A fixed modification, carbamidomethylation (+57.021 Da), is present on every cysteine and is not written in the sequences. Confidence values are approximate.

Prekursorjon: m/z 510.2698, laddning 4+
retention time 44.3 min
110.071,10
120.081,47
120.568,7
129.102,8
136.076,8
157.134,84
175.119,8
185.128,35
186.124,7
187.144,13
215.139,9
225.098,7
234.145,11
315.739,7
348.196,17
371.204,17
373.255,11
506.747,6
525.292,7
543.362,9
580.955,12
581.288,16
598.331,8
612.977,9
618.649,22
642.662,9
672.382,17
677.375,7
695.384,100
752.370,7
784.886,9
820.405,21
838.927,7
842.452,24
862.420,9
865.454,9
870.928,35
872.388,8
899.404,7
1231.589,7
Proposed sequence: LALTASHINQM[+15.9949]FPNIHSK (confidence 0.99)
Monoisotopic mass: 2037.0466 Da
Error: +1.7 ppm
Share of listed intensity explained: 81%
Bond coverage: 11 of 17
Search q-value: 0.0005
Source protein: Condensin complex subunit dpy-26 (dpy-26, G5EGE9)
Assignments: 110.071 imm. H, 120.081 imm. F, 129.102 y1-H2O, 157.134 a2, 185.128 b2, 187.144 internal-LT-CO, 215.139 internal-LT, 225.098 internal-SH, 234.145 y2, 348.196 y6²⁺, 371.204 y3, 525.292 b10²⁺, 580.955 y15³⁺, 581.288 y15³⁺+i, 598.331 y5, 618.649 y16³⁺, 677.375 y6-H2O, 695.384 y6, 784.886 y13²⁺, 820.405 y14²⁺, 838.927 y15-CH4SO²⁺, 842.452 y7, 862.420 y15-NH3²⁺, 870.928 y15²⁺, 1231.589 y10

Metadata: Origin (species): Caenorhabditis elegans. Recorded for this sample: treatment: BS3 cross-linking; dose: 0.5 mM BS3; extract: in-gel trypsin digest of cross-linked bands. The protein sample was treated with trypsin for digestion. Instrument = Orbitrap Ascend.